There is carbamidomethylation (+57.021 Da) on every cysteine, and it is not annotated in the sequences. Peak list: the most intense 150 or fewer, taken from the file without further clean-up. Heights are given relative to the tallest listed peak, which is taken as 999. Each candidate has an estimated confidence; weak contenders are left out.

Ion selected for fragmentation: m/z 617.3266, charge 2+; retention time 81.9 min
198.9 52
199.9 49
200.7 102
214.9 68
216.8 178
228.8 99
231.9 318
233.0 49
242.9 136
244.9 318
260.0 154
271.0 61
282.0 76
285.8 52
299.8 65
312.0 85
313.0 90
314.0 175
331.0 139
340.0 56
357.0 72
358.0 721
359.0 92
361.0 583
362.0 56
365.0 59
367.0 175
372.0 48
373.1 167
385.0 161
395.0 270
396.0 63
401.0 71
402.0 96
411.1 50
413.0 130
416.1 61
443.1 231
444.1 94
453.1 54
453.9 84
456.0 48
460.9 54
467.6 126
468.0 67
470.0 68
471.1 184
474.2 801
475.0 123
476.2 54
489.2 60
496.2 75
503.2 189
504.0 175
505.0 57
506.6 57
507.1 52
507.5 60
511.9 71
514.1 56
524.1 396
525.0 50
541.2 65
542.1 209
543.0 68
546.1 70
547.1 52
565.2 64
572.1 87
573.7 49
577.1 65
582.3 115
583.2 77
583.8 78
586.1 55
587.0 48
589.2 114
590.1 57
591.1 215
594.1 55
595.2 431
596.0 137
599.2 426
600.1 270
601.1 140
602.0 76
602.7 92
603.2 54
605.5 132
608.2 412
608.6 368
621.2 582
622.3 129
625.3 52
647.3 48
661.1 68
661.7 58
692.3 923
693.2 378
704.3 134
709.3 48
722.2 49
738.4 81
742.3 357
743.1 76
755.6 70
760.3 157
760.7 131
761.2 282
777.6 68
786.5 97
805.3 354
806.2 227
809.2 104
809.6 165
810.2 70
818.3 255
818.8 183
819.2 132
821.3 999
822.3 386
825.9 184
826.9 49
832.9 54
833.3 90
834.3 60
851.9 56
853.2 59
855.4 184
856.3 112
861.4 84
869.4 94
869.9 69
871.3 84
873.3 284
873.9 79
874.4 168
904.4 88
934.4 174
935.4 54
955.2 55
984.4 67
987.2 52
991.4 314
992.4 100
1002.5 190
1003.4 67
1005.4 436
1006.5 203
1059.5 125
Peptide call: EVALEAFIEGR
Probability correct: 0.99
Formula: C55H88N14O18; Precursor error: -1.2 ppm; Neutral mass: 1232.639 Da; Order not fixed by the main ion series: E1-V2
Peak assignments: 231.9 y2, 361.0 y3, 474.2 y4, 621.2 y5, 692.3 y6, 821.3 y7, 934.4 y8, 1005.4 y9, 503.2 y9 2+, 228.8 b2, 413.0 b4, 542.1 b5, 760.3 b7, 873.3 b8, 1002.5 b9, 1059.5 b10, 282.0 b3-H2O, 395.0 b4-H2O, 524.1 b5-H2O, 595.2 b6-H2O, 742.3 b7-H2O, 855.4 b8-H2O, 984.4 b9-H2O, 385.0 a4, 608.2 precursor-H2O 2+, 362.0 y3 isotope, 396.0 b4-H2O isotope, 475.0 y4 isotope, 525.0 b5-H2O isotope, 543.0 b5 isotope, 596.0 b6-H2O isotope, 622.3 y5 isotope, 693.2 y6 isotope, 822.3 y7 isotope, 856.3 b8-H2O isotope, 935.4 y8 isotope, 1003.4 b9 isotope, 1006.5 y9 isotope

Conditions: Source organism: Rhizobium cf. leguminosarum. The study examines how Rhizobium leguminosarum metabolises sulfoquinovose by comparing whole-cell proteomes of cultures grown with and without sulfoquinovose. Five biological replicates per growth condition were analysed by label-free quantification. The sample: material: whole cell lysate; treatment: sulfoquinovose. Digestion of the proteins employed trypsin. Recorded with CID fragmentation (instrument: LTQ Orbitrap Elite). Fragment tolerance: 0.5 m/z.